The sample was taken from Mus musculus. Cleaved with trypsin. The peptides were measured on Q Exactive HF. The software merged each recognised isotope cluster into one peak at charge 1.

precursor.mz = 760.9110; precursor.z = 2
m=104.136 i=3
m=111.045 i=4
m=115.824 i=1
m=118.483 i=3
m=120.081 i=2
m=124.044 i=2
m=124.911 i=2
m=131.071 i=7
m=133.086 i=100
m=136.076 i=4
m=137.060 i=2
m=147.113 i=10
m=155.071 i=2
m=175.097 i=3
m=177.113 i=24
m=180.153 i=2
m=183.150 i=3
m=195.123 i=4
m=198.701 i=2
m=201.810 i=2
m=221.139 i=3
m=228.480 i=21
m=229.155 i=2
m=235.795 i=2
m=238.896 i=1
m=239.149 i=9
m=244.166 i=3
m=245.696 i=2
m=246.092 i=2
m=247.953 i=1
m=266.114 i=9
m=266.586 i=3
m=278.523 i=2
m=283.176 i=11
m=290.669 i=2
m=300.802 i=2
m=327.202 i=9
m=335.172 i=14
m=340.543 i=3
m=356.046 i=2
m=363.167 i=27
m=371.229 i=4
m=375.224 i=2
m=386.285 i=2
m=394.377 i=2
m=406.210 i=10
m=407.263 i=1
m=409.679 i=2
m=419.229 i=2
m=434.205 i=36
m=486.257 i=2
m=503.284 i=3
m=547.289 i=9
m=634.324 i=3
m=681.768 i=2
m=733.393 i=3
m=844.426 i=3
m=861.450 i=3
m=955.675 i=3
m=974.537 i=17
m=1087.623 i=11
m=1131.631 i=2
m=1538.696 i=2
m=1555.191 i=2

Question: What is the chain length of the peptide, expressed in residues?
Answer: The peptide is 14 residues long.

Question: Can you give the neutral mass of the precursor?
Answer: That works out to 1519.807 Da: (m/z − 1.00728) × 2.

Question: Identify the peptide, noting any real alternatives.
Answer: [-17.0265]-QGPPALLQVMQVEK
Probability: 99%

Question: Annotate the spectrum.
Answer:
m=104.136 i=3 [n/a]
m=111.045 i=4 [n/a]
m=115.824 i=1 [n/a]
m=118.483 i=3 [n/a]
m=120.081 i=2 [n/a]
m=124.044 i=2 [n/a]
m=124.911 i=2 [n/a]
m=131.071 i=7 [n/a]
m=133.086 i=100 [n/a]
m=136.076 i=4 [n/a]
m=137.060 i=2 [n/a]
m=147.113 i=10 [y1]
m=155.071 i=2 [n/a]
m=175.097 i=3 [n/a]
m=177.113 i=24 [n/a]
m=180.153 i=2 [n/a]
m=183.150 i=3 [n/a]
m=195.123 i=4 [n/a]
m=198.701 i=2 [n/a]
m=201.810 i=2 [n/a]
m=221.139 i=3 [n/a]
m=228.480 i=21 [n/a]
m=229.155 i=2 [n/a]
m=235.795 i=2 [n/a]
m=238.896 i=1 [n/a]
m=239.149 i=9 [n/a]
m=244.166 i=3 [n/a]
m=245.696 i=2 [n/a]
m=246.092 i=2 [n/a]
m=247.953 i=1 [n/a]
m=266.114 i=9 [b3]
m=266.586 i=3 [n/a]
m=278.523 i=2 [n/a]
m=283.176 i=11 [n/a]
m=290.669 i=2 [n/a]
m=300.802 i=2 [n/a]
m=327.202 i=9 [n/a]
m=335.172 i=14 [a4]
m=340.543 i=3 [n/a]
m=356.046 i=2 [n/a]
m=363.167 i=27 [b4]
m=371.229 i=4 [n/a]
m=375.224 i=2 [y3]
m=386.285 i=2 [n/a]
m=394.377 i=2 [n/a]
m=406.210 i=10 [a5]
m=407.263 i=1 [n/a]
m=409.679 i=2 [n/a]
m=419.229 i=2 [n/a]
m=434.205 i=36 [b5]
m=486.257 i=2 [y4-NH3]
m=503.284 i=3 [y4]
m=547.289 i=9 [b6]
m=634.324 i=3 [y5]
m=681.768 i=2 [n/a]
m=733.393 i=3 [y6]
m=844.426 i=3 [y7-NH3]
m=861.450 i=3 [y7]
m=955.675 i=3 [n/a]
m=974.537 i=17 [y8]
m=1087.623 i=11 [y9]
m=1131.631 i=2 [n/a]
m=1538.696 i=2 [n/a]
m=1555.191 i=2 [n/a]

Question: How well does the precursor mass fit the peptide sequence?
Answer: The expected m/z is 760.9107, making the error +0.4 ppm.

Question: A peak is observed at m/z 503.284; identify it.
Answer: The peak at m/z 503.284 is y4: the last 4 residues (QVEK), charge 1+.